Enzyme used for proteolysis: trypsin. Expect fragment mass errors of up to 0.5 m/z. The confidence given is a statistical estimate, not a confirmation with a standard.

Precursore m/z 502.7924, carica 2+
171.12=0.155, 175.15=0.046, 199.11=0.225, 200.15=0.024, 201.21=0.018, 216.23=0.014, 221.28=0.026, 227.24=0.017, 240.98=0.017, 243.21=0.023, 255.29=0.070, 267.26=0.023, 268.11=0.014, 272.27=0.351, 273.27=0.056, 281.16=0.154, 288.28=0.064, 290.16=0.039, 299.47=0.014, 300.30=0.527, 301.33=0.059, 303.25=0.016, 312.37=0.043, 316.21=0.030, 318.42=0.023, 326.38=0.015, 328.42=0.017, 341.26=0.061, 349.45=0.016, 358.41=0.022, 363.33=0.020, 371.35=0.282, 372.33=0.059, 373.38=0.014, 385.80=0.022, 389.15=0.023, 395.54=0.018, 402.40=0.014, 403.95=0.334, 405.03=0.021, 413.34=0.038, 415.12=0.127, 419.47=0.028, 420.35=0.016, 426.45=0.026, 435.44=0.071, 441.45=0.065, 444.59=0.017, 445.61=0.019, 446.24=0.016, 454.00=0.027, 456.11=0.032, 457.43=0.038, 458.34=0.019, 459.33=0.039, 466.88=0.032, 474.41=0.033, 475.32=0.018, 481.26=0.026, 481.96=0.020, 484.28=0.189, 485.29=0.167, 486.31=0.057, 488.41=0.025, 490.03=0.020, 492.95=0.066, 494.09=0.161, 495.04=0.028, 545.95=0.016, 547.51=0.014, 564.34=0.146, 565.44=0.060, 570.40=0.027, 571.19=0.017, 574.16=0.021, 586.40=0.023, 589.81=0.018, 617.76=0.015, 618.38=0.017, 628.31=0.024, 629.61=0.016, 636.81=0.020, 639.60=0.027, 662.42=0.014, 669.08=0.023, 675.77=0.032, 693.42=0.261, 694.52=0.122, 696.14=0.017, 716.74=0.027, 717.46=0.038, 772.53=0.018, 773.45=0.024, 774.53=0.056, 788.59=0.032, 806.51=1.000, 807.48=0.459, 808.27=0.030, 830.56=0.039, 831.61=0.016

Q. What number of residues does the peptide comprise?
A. Peptide length = 8 residues.

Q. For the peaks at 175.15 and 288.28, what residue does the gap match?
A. The spacing comes out at 113.13. That corresponds to leucine or isoleucine (L/I), residue mass 113.08.

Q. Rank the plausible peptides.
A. {"VVIEEFLR": 0.99}

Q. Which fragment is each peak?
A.
ion	m/z
y(1)	175.15
y(2)	288.28
y(3)	435.44
y(4)	564.34
y(5)	693.42
y(6)	806.51
y(6)(2+)	403.95
b(2)	199.11
b(3)	312.37
b(4)	441.45
b(5)	570.40
b(6)	717.46
b(7)	830.56
y(6)-18	788.59
a(2)	171.12
a(4)	413.34
precursor-18(2+)	494.09
y(4) 13C	565.44
y(5) 13C	694.52
y(6) 13C	807.48
b(7) 13C	831.61

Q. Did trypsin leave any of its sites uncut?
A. The peptide contains none.

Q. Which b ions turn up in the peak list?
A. b2, b3, b4, b5, b6 and b7.

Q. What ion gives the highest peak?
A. m/z 806.51 = y(6); the last 6 residues (IEEFLR), charge 1+.